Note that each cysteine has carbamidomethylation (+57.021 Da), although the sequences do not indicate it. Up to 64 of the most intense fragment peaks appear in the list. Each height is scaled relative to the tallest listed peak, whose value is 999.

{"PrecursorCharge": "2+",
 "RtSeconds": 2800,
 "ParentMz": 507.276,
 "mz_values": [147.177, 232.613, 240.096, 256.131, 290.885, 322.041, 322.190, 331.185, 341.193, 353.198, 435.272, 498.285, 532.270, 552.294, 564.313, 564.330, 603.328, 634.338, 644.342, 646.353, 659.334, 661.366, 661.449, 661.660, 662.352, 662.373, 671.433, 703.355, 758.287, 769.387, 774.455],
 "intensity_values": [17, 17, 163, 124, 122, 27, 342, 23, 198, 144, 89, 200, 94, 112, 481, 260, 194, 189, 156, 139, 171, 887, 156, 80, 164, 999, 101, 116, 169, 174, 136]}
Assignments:
y2+ +FR	322.190
y3+ +L	435.272
y4+ +E	564.313
y5+ +P	661.366
y5++	331.185
y6+ +L	774.455
b2+ +(-17.03)-QQ	240.096
y5-NH3+	644.342
ID: (-17.03)-QQLPELFR
Estimated confidence: almost certain, 99%
PTMs: cyclisation to pyroglutamate on the N-terminus | Monoisotopic mass: 1012.5342 Da | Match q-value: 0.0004 | Protein: Acyl-CoA dehydrogenase (CHLRE_16g675850v5, A0A2K3CVE5) | Position in protein: 30-37 | Precursor neutral mass: 1012.537 Da | Order not fixed by the main ion series: Q1-Q2, F7-R8

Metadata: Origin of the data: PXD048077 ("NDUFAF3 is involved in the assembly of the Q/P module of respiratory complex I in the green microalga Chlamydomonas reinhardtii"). The sample was sourced from Chlamydomonas reinhardtii. Sample details: material: purified mitochondria; extract: immunoprecipitation eluate. Digestion of the proteins employed trypsin. Acquisition instrument: Q Exactive.